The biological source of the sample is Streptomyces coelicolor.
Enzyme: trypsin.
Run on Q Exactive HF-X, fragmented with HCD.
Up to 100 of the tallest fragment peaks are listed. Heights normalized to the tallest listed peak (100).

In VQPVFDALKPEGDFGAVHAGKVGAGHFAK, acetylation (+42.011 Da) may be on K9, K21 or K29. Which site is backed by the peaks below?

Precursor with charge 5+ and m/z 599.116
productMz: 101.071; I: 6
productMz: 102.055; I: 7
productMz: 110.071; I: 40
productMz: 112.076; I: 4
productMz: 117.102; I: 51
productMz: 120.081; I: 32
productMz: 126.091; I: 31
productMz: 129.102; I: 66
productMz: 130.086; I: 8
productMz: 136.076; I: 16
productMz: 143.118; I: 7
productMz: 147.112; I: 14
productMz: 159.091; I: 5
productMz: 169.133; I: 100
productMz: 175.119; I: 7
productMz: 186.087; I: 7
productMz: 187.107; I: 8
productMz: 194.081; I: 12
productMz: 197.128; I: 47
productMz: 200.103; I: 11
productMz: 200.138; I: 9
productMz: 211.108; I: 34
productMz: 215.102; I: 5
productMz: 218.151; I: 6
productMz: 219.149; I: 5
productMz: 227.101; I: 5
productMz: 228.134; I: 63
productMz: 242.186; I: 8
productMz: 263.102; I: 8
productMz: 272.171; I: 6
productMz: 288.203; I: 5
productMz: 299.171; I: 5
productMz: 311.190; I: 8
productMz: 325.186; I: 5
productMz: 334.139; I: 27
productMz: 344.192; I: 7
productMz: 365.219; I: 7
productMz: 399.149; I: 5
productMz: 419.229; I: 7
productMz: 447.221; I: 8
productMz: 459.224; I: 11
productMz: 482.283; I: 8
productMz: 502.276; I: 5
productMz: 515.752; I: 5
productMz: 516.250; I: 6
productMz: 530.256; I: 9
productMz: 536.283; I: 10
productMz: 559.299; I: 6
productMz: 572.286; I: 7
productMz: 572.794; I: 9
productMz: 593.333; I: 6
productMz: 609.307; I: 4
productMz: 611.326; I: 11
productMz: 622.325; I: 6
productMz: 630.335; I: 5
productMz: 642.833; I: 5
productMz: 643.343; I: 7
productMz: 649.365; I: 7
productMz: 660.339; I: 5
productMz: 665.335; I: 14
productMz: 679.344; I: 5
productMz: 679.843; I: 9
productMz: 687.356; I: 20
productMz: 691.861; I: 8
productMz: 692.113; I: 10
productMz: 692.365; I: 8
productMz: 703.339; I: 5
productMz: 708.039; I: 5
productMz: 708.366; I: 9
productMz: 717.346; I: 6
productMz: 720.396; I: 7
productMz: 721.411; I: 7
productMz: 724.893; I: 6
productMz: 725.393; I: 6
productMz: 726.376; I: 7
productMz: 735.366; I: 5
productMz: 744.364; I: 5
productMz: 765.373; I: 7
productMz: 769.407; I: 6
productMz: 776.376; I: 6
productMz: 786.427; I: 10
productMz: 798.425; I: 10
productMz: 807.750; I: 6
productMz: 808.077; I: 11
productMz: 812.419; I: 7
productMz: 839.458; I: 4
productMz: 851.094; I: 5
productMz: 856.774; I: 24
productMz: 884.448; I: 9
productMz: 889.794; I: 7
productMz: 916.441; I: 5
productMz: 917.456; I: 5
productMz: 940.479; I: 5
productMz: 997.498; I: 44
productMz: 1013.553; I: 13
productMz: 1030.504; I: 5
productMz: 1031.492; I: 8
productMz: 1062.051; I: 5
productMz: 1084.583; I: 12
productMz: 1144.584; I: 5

Compatible with y1 at 147.112, y7 at 687.356 and y8 at 786.427: K21. Not compatible: K29. Localization to K21 is in line with y20^3 at 665.335, y20^2 at 997.498 and y10 at 1013.553; localization to K9 is not. The modification lies on K21, hence VQPVFDALKPEGDFGAVHAGK(ac)VGAGHFAK.

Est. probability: 0.99
Peak identities:
immonium Q: 101.07
immonium E: 102.06
immonium H: 110.07
immonium F: 120.08
immonium K(ac)-NH3: 126.09
y1-H2O: 129.10
y1-NH3: 130.09
immonium K(ac): 143.12
y1: 147.11
GAG internal: 186.09
y5^3: 187.11
a2: 200.14
b2-NH3: 211.11
y2: 218.15
b2: 228.13
AGK(ac) internal: 299.17
b3: 325.19
FDA internal: 334.14
y3: 365.22
PEGD internal: 399.15
FDAL internal: 447.22
PVFD internal: 459.22
y4: 502.28
y5: 559.30
y12^2: 611.33
y6: 630.34
PVFDAL internal: 643.34
b19^3: 660.34
y20^3: 665.34
b20^3: 679.34
y7: 687.36
y21^3: 708.04
y15^2: 724.89
y15^2 iso1: 725.39
y23^3: 769.41
y8: 786.43
y16^2: 798.43
y24^3: 807.75
y24^3 iso1: 808.08
y25^3: 856.77
y18^2: 884.45
y26^3: 889.79
y20^2: 997.50
y10: 1013.55
y11: 1084.58
b22-NH3^2: 1144.58